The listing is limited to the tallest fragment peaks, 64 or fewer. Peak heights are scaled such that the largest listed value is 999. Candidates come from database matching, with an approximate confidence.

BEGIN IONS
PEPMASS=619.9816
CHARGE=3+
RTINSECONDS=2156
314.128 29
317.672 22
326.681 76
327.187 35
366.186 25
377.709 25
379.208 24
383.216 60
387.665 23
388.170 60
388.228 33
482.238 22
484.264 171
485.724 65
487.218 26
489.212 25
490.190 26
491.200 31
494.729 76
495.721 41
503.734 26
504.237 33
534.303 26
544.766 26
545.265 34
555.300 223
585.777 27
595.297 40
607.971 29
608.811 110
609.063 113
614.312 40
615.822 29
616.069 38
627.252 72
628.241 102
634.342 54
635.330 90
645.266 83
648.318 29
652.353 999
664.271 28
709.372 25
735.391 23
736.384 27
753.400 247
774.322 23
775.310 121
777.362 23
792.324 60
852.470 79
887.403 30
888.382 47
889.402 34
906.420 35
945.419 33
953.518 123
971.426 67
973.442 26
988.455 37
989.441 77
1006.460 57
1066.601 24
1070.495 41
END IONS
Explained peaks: 383.216 y3 | 484.264 y4 | 555.300 y5 | 652.353 y6 | 326.681 y6²⁺ | 753.400 y7 | 852.470 y8 | 953.518 y9 | 1066.601 y10 | 645.266 b5 | 792.324 b6 | 1006.460 b8 | 503.734 b8²⁺ | 366.186 y3-NH3 | 634.342 y6-H2O | 635.330 y6-NH3 | 317.672 y6-H2O²⁺ | 735.391 y7-H2O | 490.190 b4-H2O | 627.252 b5-H2O | 628.241 b5-NH3 | 314.128 b5-H2O²⁺ | 774.322 b6-H2O | 775.310 b6-NH3 | 387.665 b6-H2O²⁺ | 887.403 b7-H2O | 888.382 b7-NH3 | 988.455 b8-H2O | 989.441 b8-NH3 | 494.729 b8-H2O²⁺ | 504.237 b8²⁺+i
Peptide matches:
  QTDYHFITVTPATHAR 99%
Mods: none
Precursor mass error: +3.2 ppm
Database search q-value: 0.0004
Order not fixed by the main ion series: Q1-H5, H14-R16

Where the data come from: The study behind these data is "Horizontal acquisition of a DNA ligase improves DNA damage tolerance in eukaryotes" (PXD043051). Sample organism: Adineta vaga. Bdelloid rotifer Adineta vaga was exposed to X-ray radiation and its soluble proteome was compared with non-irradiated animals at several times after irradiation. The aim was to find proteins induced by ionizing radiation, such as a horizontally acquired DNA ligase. The proteins underwent trypsin digestion. Which instrument? timsTOF Pro.